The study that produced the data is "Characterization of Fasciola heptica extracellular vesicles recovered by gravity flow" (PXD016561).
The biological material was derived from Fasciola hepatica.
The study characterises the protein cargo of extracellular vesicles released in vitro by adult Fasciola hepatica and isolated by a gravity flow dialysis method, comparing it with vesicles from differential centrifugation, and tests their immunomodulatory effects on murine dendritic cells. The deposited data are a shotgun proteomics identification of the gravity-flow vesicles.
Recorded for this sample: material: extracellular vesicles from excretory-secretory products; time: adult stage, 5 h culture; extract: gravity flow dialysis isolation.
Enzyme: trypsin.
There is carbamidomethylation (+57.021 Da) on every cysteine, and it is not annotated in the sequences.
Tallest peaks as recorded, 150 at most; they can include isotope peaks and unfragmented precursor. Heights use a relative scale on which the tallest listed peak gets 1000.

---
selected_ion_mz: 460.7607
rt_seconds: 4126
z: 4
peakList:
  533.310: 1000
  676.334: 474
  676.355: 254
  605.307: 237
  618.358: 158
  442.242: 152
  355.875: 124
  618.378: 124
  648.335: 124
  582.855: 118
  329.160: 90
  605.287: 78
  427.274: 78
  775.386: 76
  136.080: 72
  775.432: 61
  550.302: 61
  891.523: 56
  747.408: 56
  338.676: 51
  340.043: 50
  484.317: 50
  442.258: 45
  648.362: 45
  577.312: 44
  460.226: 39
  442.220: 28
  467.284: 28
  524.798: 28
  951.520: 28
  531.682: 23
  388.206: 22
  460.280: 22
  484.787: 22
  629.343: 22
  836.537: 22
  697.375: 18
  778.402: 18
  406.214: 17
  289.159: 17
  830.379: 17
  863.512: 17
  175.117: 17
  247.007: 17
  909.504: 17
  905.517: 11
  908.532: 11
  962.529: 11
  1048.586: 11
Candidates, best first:
1. RGDLYAVPDNVRPVLR: 0.99
Modifications: none
Elemental formula: C81H134N26O23
Bonds covered: 9 of 15
Protein match: Myoferlin (D915_000973, A0A4E0RXP6)
Observed mass: 1839.014 Da
Interpreted peaks: {"533.31": "y9(2+)", "676.33": "b6", "605.31": "b5", "618.36": "y11(2+)", "442.24": "b4", "355.88": "y9(3+)", "582.86": "y10(2+)", "329.16": "b3", "427.27": "y7(2+)", "338.68": "b6(2+)", "484.32": "y4", "577.31": "a5", "524.80": "y9-NH3(2+)", "951.52": "y8-NH3", "388.21": "b7(2+)", "484.79": "y8(2+)", "175.12": "y1", "1048.59": "y9-NH3"}